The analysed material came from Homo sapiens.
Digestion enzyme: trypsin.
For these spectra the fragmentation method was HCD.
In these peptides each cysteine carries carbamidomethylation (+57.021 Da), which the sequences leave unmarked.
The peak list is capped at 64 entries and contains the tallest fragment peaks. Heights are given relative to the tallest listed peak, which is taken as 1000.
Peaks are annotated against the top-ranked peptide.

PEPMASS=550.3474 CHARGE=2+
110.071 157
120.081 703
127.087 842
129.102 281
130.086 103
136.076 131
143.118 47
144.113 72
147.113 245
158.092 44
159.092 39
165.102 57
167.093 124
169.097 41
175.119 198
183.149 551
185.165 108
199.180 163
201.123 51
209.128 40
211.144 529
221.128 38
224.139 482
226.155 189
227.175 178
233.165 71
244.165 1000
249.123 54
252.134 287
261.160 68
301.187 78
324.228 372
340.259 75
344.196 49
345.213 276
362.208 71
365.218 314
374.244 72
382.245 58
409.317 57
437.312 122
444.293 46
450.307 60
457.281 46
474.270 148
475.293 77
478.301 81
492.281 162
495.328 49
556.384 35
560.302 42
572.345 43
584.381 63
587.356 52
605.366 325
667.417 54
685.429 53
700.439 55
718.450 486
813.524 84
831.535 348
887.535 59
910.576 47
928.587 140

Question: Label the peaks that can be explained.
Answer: y1 = 147.113, y2 = 244.165, y3 = 345.213, y4 = 492.281, y5 = 605.366, y6 = 718.450, y7 = 831.535, y8 = 928.587, b3 = 382.245, b4 = 495.328, y1-18 = 129.102, y1-17 = 130.086, y2-18 = 226.155, y4-18 = 474.270, y5-18 = 587.356, y6-18 = 700.439, y7-18 = 813.524, y8-18 = 910.576, b2-17 = 252.134, b3-17 = 365.218, b4-17 = 478.301, a1 = 144.113, int PL-28 = 183.149, int LI-28 = 199.180, int PL = 211.144, int FT-28 = 221.128, int LI = 227.175, int IF-28 = 233.165, int FT = 249.123, int IF = 261.160, int PLI = 324.228, int LII = 340.259, int IFT-18 = 344.196, int IFT = 362.208, int IIF = 374.244, int PLII = 437.312, int IIFT = 475.293, int PLIIF = 584.381, int PLIIFT = 685.429, F immonium = 120.081

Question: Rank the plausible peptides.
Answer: {"(carb)-KPLIIFTPK": 0.95}

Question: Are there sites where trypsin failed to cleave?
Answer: Count: 0.

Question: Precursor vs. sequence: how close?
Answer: The error is +0.1 ppm, given a calculated m/z of 550.3473.

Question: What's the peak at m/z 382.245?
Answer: The peak at m/z 382.245 comes from b3, that is, the first 3 residues (KPL), charge 1+.

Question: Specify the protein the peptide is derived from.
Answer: 2-oxoglutarate dehydrogenase-like, mitochondrial (OGDHL, Q9ULD0), residues 838 to 846; the same sequence is also encoded elsewhere (other genes: 1).